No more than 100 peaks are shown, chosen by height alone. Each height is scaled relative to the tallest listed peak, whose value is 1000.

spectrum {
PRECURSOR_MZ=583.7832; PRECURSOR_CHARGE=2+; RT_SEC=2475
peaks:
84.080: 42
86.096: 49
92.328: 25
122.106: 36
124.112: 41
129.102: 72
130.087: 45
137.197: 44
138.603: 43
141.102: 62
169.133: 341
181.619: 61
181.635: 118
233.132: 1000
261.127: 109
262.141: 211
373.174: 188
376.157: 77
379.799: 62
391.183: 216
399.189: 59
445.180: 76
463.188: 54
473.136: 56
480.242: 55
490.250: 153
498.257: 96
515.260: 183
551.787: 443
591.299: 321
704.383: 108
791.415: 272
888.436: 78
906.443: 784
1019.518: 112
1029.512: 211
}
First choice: M(+15.99)IDSLTVEDK
Conf.: firm
Monoisotopic mass: 1165.5537 Da
Precursor error: -1.5 ppm
Explained intensity: 76%
Peak annotations: 262.14 -> y2, 391.18 -> y3, 490.25 -> y4, 591.30 -> y5, 704.38 -> y6, 791.42 -> y7, 906.44 -> y8, 1019.52 -> y9, 261.13 -> b2, 376.16 -> b3, 463.19 -> b4, 129.10 -> y1-H2O, 130.09 -> y1-NH3, 373.17 -> y3-H2O, 888.44 -> y8-H2O, 399.19 -> b4-CH4SO, 445.18 -> b4-H2O, 233.13 -> a2, 551.79 -> prec-CH4SO(2+), 84.08 -> immonium K-NH3, 86.10 -> immonium L/I

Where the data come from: The biological material was derived from Arabidopsis thaliana. Experimental condition: genotype: DCS1 overexpression (YFP tag); treatment: immunoprecipitation bait DCS1 (YFP tag). The proteins underwent trypsin digestion. The peptide ions were fragmented by HCD; the mass spectrometer was Orbitrap Fusion.